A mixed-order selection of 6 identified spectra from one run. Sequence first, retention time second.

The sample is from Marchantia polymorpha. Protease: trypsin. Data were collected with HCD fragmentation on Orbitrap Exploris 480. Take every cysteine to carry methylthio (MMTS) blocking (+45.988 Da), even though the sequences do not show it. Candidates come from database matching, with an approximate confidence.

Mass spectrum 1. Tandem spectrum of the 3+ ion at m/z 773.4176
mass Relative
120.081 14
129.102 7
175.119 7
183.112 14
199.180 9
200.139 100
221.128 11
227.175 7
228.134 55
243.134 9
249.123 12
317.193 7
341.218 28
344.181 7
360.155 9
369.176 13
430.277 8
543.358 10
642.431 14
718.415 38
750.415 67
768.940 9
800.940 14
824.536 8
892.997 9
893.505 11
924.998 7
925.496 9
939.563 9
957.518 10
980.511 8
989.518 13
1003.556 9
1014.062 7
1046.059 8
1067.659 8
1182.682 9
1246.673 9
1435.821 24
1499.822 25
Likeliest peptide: NLIETFTPGVDKDM(ox)VVLLAAR - high, 99%
Explained peaks:
m/z 175.119: y1
m/z 317.193: y3
m/z 430.277: y4
m/z 543.358: y5
m/z 642.431: y6
m/z 1003.556: y9
m/z 1246.673: y11
m/z 1499.822: y14
m/z 750.415: y14²⁺
m/z 800.940: y15²⁺
m/z 924.998: y17²⁺
m/z 989.518: y18²⁺
m/z 1046.059: y19²⁺
m/z 228.134: b2
m/z 341.218: b3
m/z 824.536: y8-CH4SO
m/z 939.563: y9-CH4SO
m/z 1067.659: y10-CH4SO
m/z 1182.682: y11-CH4SO
m/z 1435.821: y14-CH4SO
m/z 718.415: y14-CH4SO²⁺
m/z 768.940: y15-CH4SO²⁺
m/z 892.997: y17-CH4SO²⁺
m/z 957.518: y18-CH4SO²⁺
m/z 980.511: y18-H2O²⁺
m/z 1014.062: y19-CH4SO²⁺
m/z 200.139: a2
m/z 199.180: internal LI-CO
m/z 221.128: internal TF-CO
m/z 227.175: internal LI
m/z 243.134: internal IE
m/z 249.123: internal TF
m/z 344.181: internal IET
m/z 369.176: internal PGVD
m/z 120.081: imm F
m/z 893.505: y17-CH4SO²⁺ M+1
m/z 925.496: y17²⁺ M+1
Eluted at 108.1 min

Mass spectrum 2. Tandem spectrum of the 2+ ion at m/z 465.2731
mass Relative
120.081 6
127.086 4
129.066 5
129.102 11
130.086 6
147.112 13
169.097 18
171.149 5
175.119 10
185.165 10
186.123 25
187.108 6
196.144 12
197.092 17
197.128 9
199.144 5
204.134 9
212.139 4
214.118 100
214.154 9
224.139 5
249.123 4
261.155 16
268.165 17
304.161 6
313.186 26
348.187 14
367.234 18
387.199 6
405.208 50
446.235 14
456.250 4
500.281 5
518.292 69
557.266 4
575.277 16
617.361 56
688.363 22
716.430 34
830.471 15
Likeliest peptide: VNVVIGSGGK - high, 99%
Explained peaks:
m/z 147.112: y1
m/z 204.134: y2
m/z 261.155: y3
m/z 348.187: y4
m/z 405.208: y5
m/z 518.292: y6
m/z 617.361: y7
m/z 716.430: y8
m/z 830.471: y9
m/z 214.118: b2
m/z 313.186: b3
m/z 129.102: y1-H2O
m/z 130.086: y1-NH3
m/z 187.108: y2-NH3
m/z 387.199: y5-H2O
m/z 500.281: y6-H2O
m/z 197.092: b2-NH3
m/z 186.123: a2
m/z 171.149: internal VV-CO
m/z 199.144: internal VV
Eluted at 39.6 min

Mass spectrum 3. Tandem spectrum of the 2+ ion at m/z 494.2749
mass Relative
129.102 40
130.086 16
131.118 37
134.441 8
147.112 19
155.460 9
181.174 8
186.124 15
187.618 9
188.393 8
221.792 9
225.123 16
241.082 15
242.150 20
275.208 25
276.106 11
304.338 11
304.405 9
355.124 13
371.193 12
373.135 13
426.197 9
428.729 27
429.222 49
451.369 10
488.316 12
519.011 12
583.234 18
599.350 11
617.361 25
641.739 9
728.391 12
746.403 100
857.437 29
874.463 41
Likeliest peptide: IQEENVKK - high, 99%
Explained peaks:
m/z 147.112: y1
m/z 275.208: y2
m/z 488.316: y4
m/z 617.361: y5
m/z 746.403: y6
m/z 874.463: y7
m/z 242.150: b2
m/z 371.193: b3
m/z 129.102: y1-H2O
m/z 130.086: y1-NH3
m/z 599.350: y5-H2O
m/z 728.391: y6-H2O
m/z 857.437: y7-NH3
m/z 428.729: y7-H2O²⁺
m/z 429.222: y7-NH3²⁺
m/z 225.123: b2-NH3
m/z 355.124: internal EEN-H2O
m/z 373.135: internal EEN
Eluted at 12.1 min

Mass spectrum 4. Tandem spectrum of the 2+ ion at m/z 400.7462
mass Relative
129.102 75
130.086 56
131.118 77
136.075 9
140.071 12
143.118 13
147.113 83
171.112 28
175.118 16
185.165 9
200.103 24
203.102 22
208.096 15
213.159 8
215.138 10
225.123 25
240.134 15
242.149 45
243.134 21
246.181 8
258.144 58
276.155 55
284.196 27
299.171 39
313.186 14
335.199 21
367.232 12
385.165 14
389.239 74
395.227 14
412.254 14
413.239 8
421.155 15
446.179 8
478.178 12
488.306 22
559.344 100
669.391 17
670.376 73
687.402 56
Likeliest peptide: IQAVIEK - high, 98%
Explained peaks:
m/z 147.113: y1
m/z 276.155: y2
m/z 389.239: y3
m/z 488.306: y4
m/z 559.344: y5
m/z 687.402: y6
m/z 242.149: b2
m/z 313.186: b3
m/z 412.254: b4
m/z 129.102: y1-H2O
m/z 130.086: y1-NH3
m/z 258.144: y2-H2O
m/z 669.391: y6-H2O
m/z 670.376: y6-NH3
m/z 335.199: y6-H2O²⁺
m/z 225.123: b2-NH3
m/z 395.227: b4-NH3
m/z 143.118: internal AV-CO
m/z 171.112: internal AV
m/z 185.165: internal VI-CO
m/z 200.103: internal QA
m/z 213.159: internal VI
m/z 215.138: internal IE-CO
m/z 243.134: internal IE
m/z 284.196: internal AVI
m/z 299.171: internal QAV
m/z 413.239: internal AVIE
Eluted at 34.5 min

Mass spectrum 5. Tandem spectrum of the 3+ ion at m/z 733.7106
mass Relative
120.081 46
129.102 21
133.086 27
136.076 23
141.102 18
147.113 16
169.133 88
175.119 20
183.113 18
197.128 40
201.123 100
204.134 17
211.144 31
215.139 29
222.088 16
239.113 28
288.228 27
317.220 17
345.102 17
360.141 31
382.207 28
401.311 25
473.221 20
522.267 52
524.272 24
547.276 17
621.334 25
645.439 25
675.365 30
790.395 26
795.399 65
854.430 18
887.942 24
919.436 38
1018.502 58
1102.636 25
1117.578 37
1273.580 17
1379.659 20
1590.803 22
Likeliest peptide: DLPVGQPLCIVVEDKDDIGK - fairly high, 90%
Explained peaks:
m/z 147.113: y1
m/z 204.134: y2
m/z 317.220: y3
m/z 547.276: y5
m/z 675.365: y6
m/z 790.395: y7
m/z 919.436: y8
m/z 1018.502: y9
m/z 1117.578: y10
m/z 1379.659: y12
m/z 795.399: y14²⁺
m/z 887.942: y16²⁺
m/z 129.102: y1-H2O
m/z 201.123: a2
m/z 360.141: internal PLC
m/z 382.207: internal PVGQ
Eluted at 111.4 min

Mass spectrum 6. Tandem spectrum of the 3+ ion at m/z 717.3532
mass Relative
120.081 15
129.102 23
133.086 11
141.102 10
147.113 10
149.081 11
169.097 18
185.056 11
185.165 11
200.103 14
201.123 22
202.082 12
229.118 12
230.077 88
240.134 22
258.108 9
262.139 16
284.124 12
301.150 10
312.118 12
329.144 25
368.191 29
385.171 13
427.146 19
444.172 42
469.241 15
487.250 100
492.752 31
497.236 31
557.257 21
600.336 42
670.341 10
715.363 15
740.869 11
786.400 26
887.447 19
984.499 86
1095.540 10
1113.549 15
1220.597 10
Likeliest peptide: DNVDILPAAQEPTADLPQDK - fairly high, 90%
Explained peaks:
m/z 147.113: y1
m/z 262.139: y2
m/z 487.250: y4
m/z 600.336: y5
m/z 715.363: y6
m/z 786.400: y7
m/z 887.447: y8
m/z 984.499: y9
m/z 492.752: y9²⁺
m/z 1113.549: y10
m/z 740.869: y14²⁺
m/z 230.077: b2
m/z 329.144: b3
m/z 444.172: b4
m/z 557.257: b5
m/z 670.341: b6
m/z 129.102: y1-H2O
m/z 469.241: y4-H2O
m/z 1095.540: y10-H2O
m/z 312.118: b3-NH3
m/z 427.146: b4-NH3
m/z 202.082: a2
m/z 301.150: a3
m/z 141.102: internal PA-CO
m/z 169.097: internal PA
m/z 200.103: internal AQ
m/z 201.123: internal DI-CO
m/z 229.118: internal DI
m/z 240.134: internal PAA
m/z 258.108: internal QE
m/z 368.191: internal PAAQ
m/z 385.171: internal PTAD
m/z 497.236: internal PAAQE
Eluted at 87.9 min